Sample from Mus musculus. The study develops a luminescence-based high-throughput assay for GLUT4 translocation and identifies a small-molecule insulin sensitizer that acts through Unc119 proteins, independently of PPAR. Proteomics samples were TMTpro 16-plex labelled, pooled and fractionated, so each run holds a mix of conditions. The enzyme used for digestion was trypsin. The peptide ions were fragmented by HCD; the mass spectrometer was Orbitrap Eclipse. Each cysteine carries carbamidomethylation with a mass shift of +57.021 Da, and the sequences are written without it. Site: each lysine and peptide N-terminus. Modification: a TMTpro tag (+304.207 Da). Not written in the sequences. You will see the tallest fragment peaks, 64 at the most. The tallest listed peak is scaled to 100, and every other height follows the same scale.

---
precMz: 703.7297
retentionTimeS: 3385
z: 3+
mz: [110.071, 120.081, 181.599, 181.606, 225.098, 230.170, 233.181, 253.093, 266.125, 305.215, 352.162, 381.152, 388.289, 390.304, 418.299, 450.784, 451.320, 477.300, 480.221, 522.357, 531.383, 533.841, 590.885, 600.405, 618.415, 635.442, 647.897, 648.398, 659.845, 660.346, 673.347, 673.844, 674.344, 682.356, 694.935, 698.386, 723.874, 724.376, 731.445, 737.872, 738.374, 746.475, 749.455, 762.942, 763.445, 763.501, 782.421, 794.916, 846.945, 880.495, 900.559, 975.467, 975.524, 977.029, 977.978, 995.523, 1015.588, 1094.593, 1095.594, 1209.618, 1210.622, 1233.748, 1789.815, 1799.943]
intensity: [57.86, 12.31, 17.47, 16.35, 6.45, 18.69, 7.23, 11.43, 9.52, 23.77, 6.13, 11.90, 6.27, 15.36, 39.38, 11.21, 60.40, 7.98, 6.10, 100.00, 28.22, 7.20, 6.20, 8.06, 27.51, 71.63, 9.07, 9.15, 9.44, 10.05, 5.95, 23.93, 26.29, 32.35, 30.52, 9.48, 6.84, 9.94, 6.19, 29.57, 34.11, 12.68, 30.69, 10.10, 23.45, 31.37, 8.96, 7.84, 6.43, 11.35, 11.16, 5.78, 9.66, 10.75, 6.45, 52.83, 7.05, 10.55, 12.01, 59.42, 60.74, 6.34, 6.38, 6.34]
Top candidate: ILSMMDVDHQIAK
Reliability: 0.99
Other candidates: n/a
Modifications: only the fixed ones
Calculated monoisotopic mass: 2108.1619 Da
Error: +2.5 ppm
Bonds covered: 12 of 12
Source protein: T-complex protein 1 subunit epsilon (Cct5, P80316)
Protein's organism: Mus musculus
Order not fixed by the main ion series: none
Labelled peaks: 522.357 (y2); 635.442 (y3); 1210.622 (b8 iso1); 451.320 (y1); 1209.618 (b8); 110.071 (imm. H); 995.523 (b6); 418.299 (b1); 738.374 (b10(2+) iso1); 763.501 (y4); 749.455 (b4); 737.872 (b10(2+)); 531.383 (b2); 618.415 (b3); 674.344 (b9(2+) iso1); 673.844 (b9(2+)); 305.215 (intact tag); 390.304 (a1); 746.475 (y4-NH3); 1095.594 (b7 iso1); 381.152 (DHQ internal); 253.093 (DH internal); 880.495 (b5); 450.784 (y5(2+)); 900.559 (y5); 1094.593 (b7); 266.125 (HQ internal); 600.405 (b3-H2O); 1015.588 (y6); 225.098 (DH-CO internal); 731.445 (b4-H2O); 352.162 (VDH internal); 480.221 (VDHQ internal)